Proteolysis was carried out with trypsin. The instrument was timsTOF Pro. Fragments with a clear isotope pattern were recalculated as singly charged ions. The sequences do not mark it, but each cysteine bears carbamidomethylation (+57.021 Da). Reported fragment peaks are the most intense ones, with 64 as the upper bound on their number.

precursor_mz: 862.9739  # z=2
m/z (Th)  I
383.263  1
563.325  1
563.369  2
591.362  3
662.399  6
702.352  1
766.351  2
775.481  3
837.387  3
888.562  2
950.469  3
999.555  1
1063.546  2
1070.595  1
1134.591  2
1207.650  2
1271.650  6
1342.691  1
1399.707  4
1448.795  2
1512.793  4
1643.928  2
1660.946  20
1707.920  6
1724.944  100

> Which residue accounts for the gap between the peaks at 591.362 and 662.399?
Difference 71.037, in line with alanine (A) (residue mass 71.037).

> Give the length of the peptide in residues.
Number of residues: 17.

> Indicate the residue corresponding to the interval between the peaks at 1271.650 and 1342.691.
Gap 71.041: alanine (A), residue mass 71.037.

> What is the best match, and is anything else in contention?
VLLGAHALLANGSVM(+15.99)SR
P(correct): 99%

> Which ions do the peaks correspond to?
  383.263 b4
  563.369 a6
  591.362 b6
  662.399 b7
  702.352 y7-CH4SO
  766.351 y7
  775.481 b8
  837.387 y8
  888.562 b9
  950.469 y9
  999.555 y10-CH4SO
  1063.546 y10
  1070.595 y11-CH4SO
  1134.591 y11
  1207.650 y12-CH4SO
  1271.650 y12
  1342.691 y13
  1399.707 y14
  1448.795 y15-CH4SO
  1512.793 y15
  1724.944 prec